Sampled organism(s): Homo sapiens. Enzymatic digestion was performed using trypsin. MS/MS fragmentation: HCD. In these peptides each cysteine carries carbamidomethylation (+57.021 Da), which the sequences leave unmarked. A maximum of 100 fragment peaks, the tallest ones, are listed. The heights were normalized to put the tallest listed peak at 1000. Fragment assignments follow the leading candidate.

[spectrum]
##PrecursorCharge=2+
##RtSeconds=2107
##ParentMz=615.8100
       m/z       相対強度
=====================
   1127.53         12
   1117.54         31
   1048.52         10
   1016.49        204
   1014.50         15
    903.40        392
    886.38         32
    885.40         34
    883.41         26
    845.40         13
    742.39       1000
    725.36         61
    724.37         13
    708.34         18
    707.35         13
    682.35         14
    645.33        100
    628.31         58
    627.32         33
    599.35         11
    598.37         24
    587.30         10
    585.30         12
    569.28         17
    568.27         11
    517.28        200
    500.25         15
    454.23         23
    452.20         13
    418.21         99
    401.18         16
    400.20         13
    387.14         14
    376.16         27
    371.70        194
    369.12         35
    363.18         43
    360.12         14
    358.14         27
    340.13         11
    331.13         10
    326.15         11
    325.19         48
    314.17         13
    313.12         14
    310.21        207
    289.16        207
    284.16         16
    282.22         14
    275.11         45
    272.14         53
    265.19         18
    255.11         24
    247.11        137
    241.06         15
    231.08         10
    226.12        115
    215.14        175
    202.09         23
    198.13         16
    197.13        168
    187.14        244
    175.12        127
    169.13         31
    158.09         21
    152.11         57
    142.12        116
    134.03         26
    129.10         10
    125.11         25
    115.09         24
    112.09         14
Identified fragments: 112.09 [Imm-R-NH3] | 158.09 [y1-NH3] | 175.12 [y1] | 187.14 [a2] | 197.13 [b2-H2O] | 215.14 [b2] | 272.14 [y2-NH3] | 289.16 [y2] | 310.21 [b3-H2O] | 363.18 [y6-H2O++] | 387.14 [internal CPQ[+0.9840]] | 400.20 [y3-H2O] | 401.18 [y3-NH3] | 418.21 [y3] | 452.20 [y7++] | 500.25 [y4-NH3] | 517.28 [y4] | 628.31 [y5-H2O] | 725.36 [y6-H2O] | 885.40 [y7-H2O] | 886.38 [y7-NH3] | 903.40 [y7] | 1016.49 [y8] | 1117.54 [y9]
Call: LTICPQ[+0.9840]VENR
Confidence: strong, 90%
Elemental formula: C51H87N15O18S
Monoisotopic mass: 1229.6074 Da
Precursor error: -1.6 ppm
From protein: Protein-arginine deiminase type-1 (PADI1, Q9ULC6)
Organism: Homo sapiens
Order not fixed by the main ion series: C4-Q6